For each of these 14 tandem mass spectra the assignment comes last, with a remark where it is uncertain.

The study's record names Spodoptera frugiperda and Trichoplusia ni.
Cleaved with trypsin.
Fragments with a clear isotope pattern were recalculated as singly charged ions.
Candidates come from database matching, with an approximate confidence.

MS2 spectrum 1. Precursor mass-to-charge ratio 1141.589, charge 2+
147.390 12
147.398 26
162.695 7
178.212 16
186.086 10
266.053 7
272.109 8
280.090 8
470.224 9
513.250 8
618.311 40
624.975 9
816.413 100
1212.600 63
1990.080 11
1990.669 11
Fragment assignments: 816.413 (y8) | 1212.600 (y12) | 618.311 (y6) | 186.086 (b2)
Candidates:
#1 ANMIAQNLTIPALDPTPSEASK (about even, 60%)
#2 none of these (about even, 40%)

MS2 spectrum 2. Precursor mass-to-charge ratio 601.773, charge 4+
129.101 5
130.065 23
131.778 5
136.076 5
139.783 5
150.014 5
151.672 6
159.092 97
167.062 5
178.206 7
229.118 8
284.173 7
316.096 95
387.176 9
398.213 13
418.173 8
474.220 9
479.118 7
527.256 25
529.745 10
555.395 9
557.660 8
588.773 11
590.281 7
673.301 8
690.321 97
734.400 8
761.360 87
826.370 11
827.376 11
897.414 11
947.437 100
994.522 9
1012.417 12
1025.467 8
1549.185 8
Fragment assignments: 947.437 (y7) | 159.092 (imm(W)) | 690.321 (y5) | 316.096 (b3-H2O) | 761.360 (y6) | 527.256 (y4) | 398.213 (y3) | 1012.417 (b9-H2O) | 529.745 (y8-NH3²⁺) | 474.220 (y7²⁺) | 673.301 (y5-NH3) | 229.118 (int. DI) | 284.173 (y2) | 136.076 (imm(Y)) | 129.101 (y1-H2O)
Candidates:
#1 EGM[+15.9949]VTMHDILDAQWAYENHK (highly likely, 85%)
#2 none of these (less likely, 15%)

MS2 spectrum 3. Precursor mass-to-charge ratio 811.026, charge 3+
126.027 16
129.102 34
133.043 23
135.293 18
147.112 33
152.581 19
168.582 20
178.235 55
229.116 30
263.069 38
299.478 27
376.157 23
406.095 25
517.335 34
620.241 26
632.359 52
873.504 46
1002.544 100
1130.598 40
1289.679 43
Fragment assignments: 1002.544 (y8) | 632.359 (y5) | 873.504 (y7) | 1130.598 (y9) | 263.069 (int. DM[+15.9949]) | 129.102 (y1-H2O) | 517.335 (y4) | 147.112 (y1) | 229.116 (b2) | 133.043 (imm(C(cam))) | 376.157 (b3)
Candidates:
#1 LDM[+15.9949]DEYAEC[+57.0215]GTQEQIDEIKK (highly likely, 90%)

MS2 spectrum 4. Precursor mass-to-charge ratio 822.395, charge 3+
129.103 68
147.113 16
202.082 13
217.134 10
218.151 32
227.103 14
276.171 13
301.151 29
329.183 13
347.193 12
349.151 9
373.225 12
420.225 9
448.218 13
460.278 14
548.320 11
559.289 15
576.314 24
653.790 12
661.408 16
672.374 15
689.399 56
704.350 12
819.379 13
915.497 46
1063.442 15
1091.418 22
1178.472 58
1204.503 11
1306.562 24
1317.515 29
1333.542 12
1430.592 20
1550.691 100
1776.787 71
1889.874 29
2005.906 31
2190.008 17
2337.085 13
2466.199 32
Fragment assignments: 1550.691 (y13) | 1776.787 (y15) | 129.103 (y1-H2O) | 1178.472 (y10) | 689.399 (b6) | 915.497 (b8) | 218.151 (y2) | 2005.906 (b17) | 301.151 (int. SNV) | 1889.874 (y16) | 1306.562 (y11) | 576.314 (b5) | 2190.008 (y19) | 147.113 (y1) | 661.408 (a6) | 559.289 (b5-NH3) | 1063.442 (y9) | 672.374 (b6-NH3) | 227.103 (int. PE) | 460.278 (y4) | 202.082 (int. SN) | 276.171 (b2) | 2337.085 (y20) | 819.379 (y7) | 329.183 (y3-H2O) | 448.218 (int. FSNV) | 704.350 (y6) | 347.193 (y3) | 373.225 (int. PFK) | 653.790 (y11²⁺) | 548.320 (a5) | 349.151 (int. FSN)
Candidates:
#1 KFSNVIPEPFKDEDDEDIEAK (almost certain, 99%)

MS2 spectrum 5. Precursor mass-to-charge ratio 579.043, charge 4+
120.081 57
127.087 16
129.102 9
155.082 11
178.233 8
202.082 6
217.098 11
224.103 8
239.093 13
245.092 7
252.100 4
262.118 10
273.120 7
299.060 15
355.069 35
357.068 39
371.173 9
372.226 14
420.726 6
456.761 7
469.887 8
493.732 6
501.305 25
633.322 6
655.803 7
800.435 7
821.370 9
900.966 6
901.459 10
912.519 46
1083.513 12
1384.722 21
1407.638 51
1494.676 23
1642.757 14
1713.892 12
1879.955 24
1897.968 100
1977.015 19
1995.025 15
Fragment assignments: 1897.968 (y18) | 120.081 (imm(F)) | 912.519 (y9) | 501.305 (y5) | 1879.955 (y18-H2O) | 1384.722 (y13) | 1977.015 (y19-H2O) | 127.087 (int. GP-CO) | 1995.025 (y19) | 1713.892 (y16) | 155.082 (int. GP) | 262.118 (b2) | 129.102 (y1-H2O) | 245.092 (b2-NH3) | 456.761 (y9²⁺) | 633.322 (y18³⁺) | 900.966 (y17²⁺)
Candidates:
#1 FNGPPSDTLSFHTPEGKPGTVK (highly likely, 90%)

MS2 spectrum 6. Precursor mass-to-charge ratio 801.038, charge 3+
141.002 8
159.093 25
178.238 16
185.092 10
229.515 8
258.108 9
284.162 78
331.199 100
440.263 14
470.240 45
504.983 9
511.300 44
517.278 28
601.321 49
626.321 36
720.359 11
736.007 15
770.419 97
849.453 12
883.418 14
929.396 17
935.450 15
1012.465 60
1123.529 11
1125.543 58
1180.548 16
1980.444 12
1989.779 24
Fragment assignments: 1012.465 (y9) | 1125.543 (y10) | 511.300 (y5) | 626.321 (y6) | 929.396 (b10) | 883.418 (y8) | 440.263 (y4)
Candidates:
#1 SGVSHSATSDM[+15.9949]TVIEQEDAPAPR (highly likely, 90%)

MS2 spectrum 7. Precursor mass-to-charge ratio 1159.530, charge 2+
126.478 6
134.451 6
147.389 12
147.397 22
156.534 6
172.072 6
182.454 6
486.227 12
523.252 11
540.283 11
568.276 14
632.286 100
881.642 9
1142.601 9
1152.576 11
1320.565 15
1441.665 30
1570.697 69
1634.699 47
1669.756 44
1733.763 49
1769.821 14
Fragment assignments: 632.286 (y4) | 1570.697 (b15-NH3) | 1733.763 (y14) | 1634.699 (y13) | 1669.756 (b16-NH3) | 1320.565 (y10) | 568.276 (b6-NH3) | 486.227 (b5) | 172.072 (b2)
Candidates:
#1 GNSNLVVENADM[+15.9949]NNVVYM[+15.9949]FR (highly likely, 90%)

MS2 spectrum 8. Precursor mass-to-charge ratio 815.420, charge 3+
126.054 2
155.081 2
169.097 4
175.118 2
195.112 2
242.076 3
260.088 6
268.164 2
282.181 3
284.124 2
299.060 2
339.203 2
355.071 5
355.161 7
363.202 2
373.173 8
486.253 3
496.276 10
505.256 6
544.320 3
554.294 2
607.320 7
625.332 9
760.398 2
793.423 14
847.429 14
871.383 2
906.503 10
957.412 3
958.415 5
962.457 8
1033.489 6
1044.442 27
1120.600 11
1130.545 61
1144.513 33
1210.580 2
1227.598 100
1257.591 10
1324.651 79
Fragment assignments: 1227.598 (y11) | 1324.651 (y12) | 1130.545 (y10) | 847.429 (y7) | 793.423 (b10) | 1120.600 (b13) | 906.503 (b11) | 496.276 (int. PAIVD) | 625.332 (b8) | 962.457 (y8) | 607.320 (b8-H2O) | 1033.489 (y9) | 169.097 (int. AP) | 282.181 (int. PLA) | 544.320 (y4) | 339.203 (b4) | 760.398 (y6) | 175.118 (y1) | 554.294 (b7) | 195.112 (int. PP) | 155.081 (b2) | 268.164 (b3) | 284.124 (int. PAD) | 363.202 (int. PPPA) | 1210.580 (y11-NH3)
Candidates:
#1 GPLASAGAPAIVDPPPADSSEQQLR (almost certain, 99%)

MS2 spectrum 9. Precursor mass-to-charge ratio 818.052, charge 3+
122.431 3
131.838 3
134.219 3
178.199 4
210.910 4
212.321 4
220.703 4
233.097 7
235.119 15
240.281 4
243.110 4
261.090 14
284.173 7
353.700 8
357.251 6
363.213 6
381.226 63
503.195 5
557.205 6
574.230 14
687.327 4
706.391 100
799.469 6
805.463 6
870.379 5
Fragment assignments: 706.391 (y6) | 381.226 (y3) | 235.119 (int. PH) | 261.090 (b2) | 574.230 (b5) | 353.700 (y6²⁺) | 233.097 (a2) | 284.173 (y2) | 363.213 (y3-H2O) | 805.463 (y7) | 557.205 (b5-NH3) | 503.195 (b4) | 243.110 (int. NQ)
Candidates:
#1 MENQAIEAEASGSNNTVPEVPHK (highly likely, 90%)

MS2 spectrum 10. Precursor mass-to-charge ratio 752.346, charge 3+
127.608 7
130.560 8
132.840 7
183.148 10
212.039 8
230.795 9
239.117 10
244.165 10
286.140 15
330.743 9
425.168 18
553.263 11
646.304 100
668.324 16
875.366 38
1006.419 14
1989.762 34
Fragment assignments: 646.304 (y5) | 875.366 (y7) | 1006.419 (y8) | 553.263 (b5)
Candidates:
#1 [-17.0265]-QVLDNPLVQQMMNDPENMR (about even, 60%)
#2 none of these (about even, 40%)

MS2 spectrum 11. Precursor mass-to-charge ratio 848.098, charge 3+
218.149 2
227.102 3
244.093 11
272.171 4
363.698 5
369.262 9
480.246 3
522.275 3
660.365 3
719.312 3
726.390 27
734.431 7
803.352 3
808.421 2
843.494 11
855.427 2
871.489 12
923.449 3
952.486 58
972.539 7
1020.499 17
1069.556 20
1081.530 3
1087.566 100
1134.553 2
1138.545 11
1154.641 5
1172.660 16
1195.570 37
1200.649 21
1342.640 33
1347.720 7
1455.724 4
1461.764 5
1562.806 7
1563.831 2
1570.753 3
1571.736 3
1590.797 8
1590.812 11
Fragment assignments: 1087.566 (b11) | 952.486 (y8) | 1195.570 (y11) | 1342.640 (y12) | 726.390 (y6) | 1200.649 (b12) | 1069.556 (b11-H2O) | 1172.660 (a12) | 871.489 (b9) | 843.494 (a9) | 1138.545 (y10) | 244.093 (int. GGE) | 369.262 (b3) | 1590.797 (b16) | 734.431 (b8) | 972.539 (b10) | 1562.806 (a16) | 1347.720 (b13) | 363.698 (y6²⁺) | 1461.764 (b15) | 1455.724 (y13) | 272.171 (y2) | 227.102 (int. EP) | 1570.753 (y14) | 1081.530 (y9) | 855.427 (y7)
Candidates:
#1 VLRPPGGGHTDIFGGEPEPQQTPR (almost certain, 99%)

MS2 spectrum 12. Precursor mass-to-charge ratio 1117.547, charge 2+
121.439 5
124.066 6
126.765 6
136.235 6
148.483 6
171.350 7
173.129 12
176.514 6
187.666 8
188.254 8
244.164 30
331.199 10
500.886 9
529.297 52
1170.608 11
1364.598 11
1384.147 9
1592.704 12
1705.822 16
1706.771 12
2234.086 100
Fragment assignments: 2234.086 (p) | 529.297 (y5) | 244.164 (y2) | 1705.822 (b16) | 173.129 (a2) | 1592.704 (b15) | 1170.608 (y10) | 1364.598 (b13) | 331.199 (y3)
Candidates:
#1 SIADTDSSSLSHYVELPTSPK (highly likely, 90%)

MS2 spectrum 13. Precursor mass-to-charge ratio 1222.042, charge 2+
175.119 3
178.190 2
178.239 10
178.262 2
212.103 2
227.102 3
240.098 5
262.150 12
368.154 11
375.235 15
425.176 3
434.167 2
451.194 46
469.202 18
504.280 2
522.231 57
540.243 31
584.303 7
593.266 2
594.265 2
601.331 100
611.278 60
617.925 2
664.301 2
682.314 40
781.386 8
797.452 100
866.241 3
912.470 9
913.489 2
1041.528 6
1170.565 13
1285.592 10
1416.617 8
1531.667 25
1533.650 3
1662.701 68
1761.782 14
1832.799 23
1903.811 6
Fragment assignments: 797.452 (y7) | 601.331 (y5) | 1662.701 (y14) | 611.278 (b6) | 522.231 (b5-H2O) | 451.194 (b4-H2O) | 682.314 (b7) | 540.243 (b5) | 1531.667 (y13) | 1832.799 (y16) | 469.202 (b4) | 375.235 (y3) | 1761.782 (y15) | 1170.565 (y10) | 262.150 (y2) | 368.154 (b3) | 1285.592 (y11) | 912.470 (y8) | 781.386 (b8) | 1416.617 (y12) | 584.303 (y5-NH3) | 1041.528 (y9) | 1903.811 (y17) | 240.098 (b2) | 227.102 (int. PE) | 175.119 (y1) | 593.266 (b6-H2O) | 212.103 (a2) | 504.280 (y4) | 664.301 (b7-H2O)
Candidates:
#1 [-17.0265]-QQQTAAAVMDMDEEDPVPEISR (almost certain, 99%)

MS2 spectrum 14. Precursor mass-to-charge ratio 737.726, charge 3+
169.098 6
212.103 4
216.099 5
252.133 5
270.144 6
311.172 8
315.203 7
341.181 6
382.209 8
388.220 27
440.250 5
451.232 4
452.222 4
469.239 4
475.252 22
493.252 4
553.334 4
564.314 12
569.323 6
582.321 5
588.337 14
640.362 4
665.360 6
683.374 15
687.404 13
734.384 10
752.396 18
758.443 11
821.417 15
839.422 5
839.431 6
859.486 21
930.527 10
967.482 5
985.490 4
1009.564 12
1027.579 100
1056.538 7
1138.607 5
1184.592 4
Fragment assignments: 1027.579 (y11) | 388.220 (y4) | 475.252 (y5) | 859.486 (y9) | 752.396 (b8-H2O) | 683.374 (b7) | 588.337 (y6) | 687.404 (y7) | 1009.564 (y11-H2O) | 564.314 (b6-H2O) | 758.443 (y8) | 930.527 (y10) | 311.172 (b3) | 382.209 (b4) | 1056.538 (b11) | 169.098 (int. PA) | 665.360 (b7-H2O) | 569.323 (y12-H2O²⁺) | 341.181 (int. PATA) | 270.144 (int. PAT) | 839.422 (b9-H2O) | 967.482 (b10-H2O) | 252.133 (int. PAT-H2O) | 1138.607 (y12-NH3) | 440.250 (int. PATAV) | 582.321 (b6) | 216.099 (int. SQ) | 469.239 (b5) | 1184.592 (b12) | 985.490 (b10) | 212.103 (b2) | 451.232 (b5-H2O) | 553.334 (int. PATAVL)
Candidates:
#1 NPVASLTSSQAQPATAVLSPGSK (highly likely, 95%)